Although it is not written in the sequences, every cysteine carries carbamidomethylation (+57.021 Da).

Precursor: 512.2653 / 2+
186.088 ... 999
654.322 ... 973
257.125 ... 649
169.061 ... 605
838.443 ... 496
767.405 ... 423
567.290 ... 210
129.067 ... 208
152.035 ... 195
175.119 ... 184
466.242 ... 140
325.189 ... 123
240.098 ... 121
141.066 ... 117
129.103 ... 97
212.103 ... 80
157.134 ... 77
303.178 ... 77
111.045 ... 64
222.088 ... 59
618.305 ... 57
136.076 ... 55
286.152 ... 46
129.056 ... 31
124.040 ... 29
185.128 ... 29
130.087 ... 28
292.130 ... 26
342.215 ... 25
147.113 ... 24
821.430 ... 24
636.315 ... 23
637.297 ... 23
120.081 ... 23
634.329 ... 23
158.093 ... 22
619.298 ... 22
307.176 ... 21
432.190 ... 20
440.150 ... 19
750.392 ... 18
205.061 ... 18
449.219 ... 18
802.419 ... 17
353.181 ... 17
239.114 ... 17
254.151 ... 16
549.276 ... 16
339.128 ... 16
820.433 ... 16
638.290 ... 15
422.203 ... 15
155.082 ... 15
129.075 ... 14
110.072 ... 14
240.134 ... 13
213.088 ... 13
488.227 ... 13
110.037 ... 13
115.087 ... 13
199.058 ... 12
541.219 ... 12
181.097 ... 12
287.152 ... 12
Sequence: GQALSTYQR [99%]
Mods: none
Elemental formula: C43H70N14O15
Mass error: +1.5 ppm
Intensity explained: 77%
Backbone bonds with an ion: 7 of 8
Protein match: Glucokinase regulatory protein (GCKR, Q14397)
Taxon: Homo sapiens
Precursor neutral mass: 1022.516 Da
Residues the ladder does not order: G1-Q2
Annotation:
ion	m/z
y1+	175.119
y2+	303.178
y3+	466.242
y4+	567.290
y5+	654.322
y6+	767.405
y7+	838.443
b2+	186.088
b3+	257.125
y2-NH3+	286.152
y3-NH3+	449.219
y4-H2O+	549.276
y5-H2O+	636.315
y5-NH3+	637.297
y7-H2O+	820.433
b2-NH3+	169.061
b3-H2O+	239.114
b3-NH3+	240.098
b4-NH3+	353.181
a2+	158.093
internal AL-CO	157.134
internal AL	185.128
internal YQ	292.130
imm Y	136.076

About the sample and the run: The sample under study is from Homo sapiens. Fragmented using HCD.